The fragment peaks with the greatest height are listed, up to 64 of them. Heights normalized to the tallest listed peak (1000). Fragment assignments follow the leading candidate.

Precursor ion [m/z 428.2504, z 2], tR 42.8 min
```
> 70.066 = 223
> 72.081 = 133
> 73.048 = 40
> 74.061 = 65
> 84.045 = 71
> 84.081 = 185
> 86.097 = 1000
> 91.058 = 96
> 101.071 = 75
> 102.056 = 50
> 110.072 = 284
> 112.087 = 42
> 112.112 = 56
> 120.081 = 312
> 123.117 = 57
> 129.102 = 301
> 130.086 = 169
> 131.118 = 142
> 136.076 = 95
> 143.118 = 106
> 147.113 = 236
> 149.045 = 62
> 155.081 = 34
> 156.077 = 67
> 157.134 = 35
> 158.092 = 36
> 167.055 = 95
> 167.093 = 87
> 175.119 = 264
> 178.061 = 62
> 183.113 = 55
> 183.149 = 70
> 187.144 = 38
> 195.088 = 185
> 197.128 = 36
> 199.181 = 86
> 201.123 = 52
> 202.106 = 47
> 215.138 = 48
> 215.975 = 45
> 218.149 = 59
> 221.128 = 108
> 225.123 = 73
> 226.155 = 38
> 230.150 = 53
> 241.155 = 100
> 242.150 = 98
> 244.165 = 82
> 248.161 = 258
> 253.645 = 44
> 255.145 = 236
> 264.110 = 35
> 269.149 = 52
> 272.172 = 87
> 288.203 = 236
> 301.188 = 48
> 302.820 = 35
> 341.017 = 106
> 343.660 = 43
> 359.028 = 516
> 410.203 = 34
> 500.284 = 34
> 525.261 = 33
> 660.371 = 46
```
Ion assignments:
147.113  y1 +K
218.149  y2 +A
230.150  y4^2 +QL
269.149  b2 +(+26)-LE
525.261  b4 +QQ
129.102  y1-18
130.086  y1-17
201.123  y2-17
112.112  a1
241.155  a2
84.045  E-18 immonium
84.081  K-17 immonium
86.097  L/I immonium
101.071  Q immonium
102.056  E immonium
Sequence: (+26)-LEQQLAK (likely, 70%)
Measured neutral mass: 854.486 Da

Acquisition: The sample analysed here came from Mus musculus. The study asks whether glycolipid- and galectin-driven (GL-Lect) endocytosis operates in mouse intestinal enterocytes. Galectins in jejunum enterocyte lysates were enriched with lactose beads and identified by MS. His-tagged galectin-3 bound to jejunum (versus PBS alone) was pulled down with Ni-NTA to identify its binding partners. Recorded for this sample: strain: C57BL/6; material: jejunum enterocytes. Peptides were generated by digestion with trypsin. Note that fragmentation was by HCD.